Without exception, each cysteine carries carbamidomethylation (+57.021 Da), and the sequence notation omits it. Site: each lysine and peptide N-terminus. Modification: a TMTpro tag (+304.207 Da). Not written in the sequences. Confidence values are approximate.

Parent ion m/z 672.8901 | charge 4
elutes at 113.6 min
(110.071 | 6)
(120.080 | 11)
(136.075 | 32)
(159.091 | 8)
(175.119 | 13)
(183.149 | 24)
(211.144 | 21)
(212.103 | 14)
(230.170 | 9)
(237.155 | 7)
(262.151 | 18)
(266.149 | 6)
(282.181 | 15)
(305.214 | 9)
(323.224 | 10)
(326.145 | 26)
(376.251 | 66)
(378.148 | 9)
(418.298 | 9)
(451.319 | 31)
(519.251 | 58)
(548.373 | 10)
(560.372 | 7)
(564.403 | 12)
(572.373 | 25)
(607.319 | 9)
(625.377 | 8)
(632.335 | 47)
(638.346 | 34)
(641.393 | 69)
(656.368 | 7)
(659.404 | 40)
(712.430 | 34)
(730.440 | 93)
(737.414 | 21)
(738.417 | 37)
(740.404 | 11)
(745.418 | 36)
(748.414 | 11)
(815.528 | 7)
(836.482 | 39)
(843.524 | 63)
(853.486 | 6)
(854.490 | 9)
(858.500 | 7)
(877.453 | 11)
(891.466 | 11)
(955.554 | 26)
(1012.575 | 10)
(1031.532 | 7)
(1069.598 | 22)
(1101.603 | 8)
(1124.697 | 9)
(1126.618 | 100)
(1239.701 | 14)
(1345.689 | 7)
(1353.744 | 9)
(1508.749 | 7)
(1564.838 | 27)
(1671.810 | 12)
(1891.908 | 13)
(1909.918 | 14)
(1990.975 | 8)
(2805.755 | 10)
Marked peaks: 175.119 [y1 +R] | 262.151 [y2 +S] | 519.251 [y5 +GAE] | 632.335 [y6 +L] | 745.418 [y7 +I] | 858.500 [y8 +I] | 955.554 [y9 +P] | 1012.575 [y10 +G] | 1069.598 [y11 +G] | 1126.618 [y12 +G] | 1239.701 [y13 +L] | 1353.744 [y14 +N] | 1564.838 [y16 +PN] | 376.251 [b1 +A] | 572.373 [b3 +PV] | 659.404 [b4 +S] | 730.440 [b5 +A] | 843.524 [b6 +L] | 1124.697 [b9 +PLA] | 641.393 [b4-H2O] | 712.430 [b5-H2O] | 815.528 [a6] | 183.149 [int(LP-CO)] | 211.144 [int(LP)] | 212.103 [int(PN)] | 282.181 [int(ALP)] | 326.145 [int(PNN)] | 607.319 [int(PLAPNN)] | 305.214 [whole tag]
Candidates, best first: {"APVSALPLAPNNLGGGPIILGAESR": "99%"}
Modified residues: only the fixed ones
Precursor error: +0.7 ppm
Matched intensity: 67%
Backbone bonds with an ion: 18 of 24
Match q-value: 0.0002
Measured neutral mass: 2687.531 Da
Order taken from the database: P2-V3, P7-A9, P10-N11, G21-E23
Probable second peptide in the scan: GIGTDEATIIDIVTHR (3+), giving 625.377 [y5] | 740.404 [y6] | 748.414 [b5] | 853.486 [y7] | 877.453 [b6]

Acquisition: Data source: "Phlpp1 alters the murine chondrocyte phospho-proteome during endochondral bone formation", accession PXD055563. The analysed material came from Mus musculus. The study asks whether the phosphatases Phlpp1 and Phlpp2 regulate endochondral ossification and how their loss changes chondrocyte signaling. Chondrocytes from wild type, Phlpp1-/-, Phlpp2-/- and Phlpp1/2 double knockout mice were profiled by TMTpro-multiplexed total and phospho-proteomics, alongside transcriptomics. Experimental condition: material: chondrocytes; extract: total protein (unenriched); fraction: 02. Cleavage enzyme: trypsin. The peptides were measured on Orbitrap Fusion Lumos.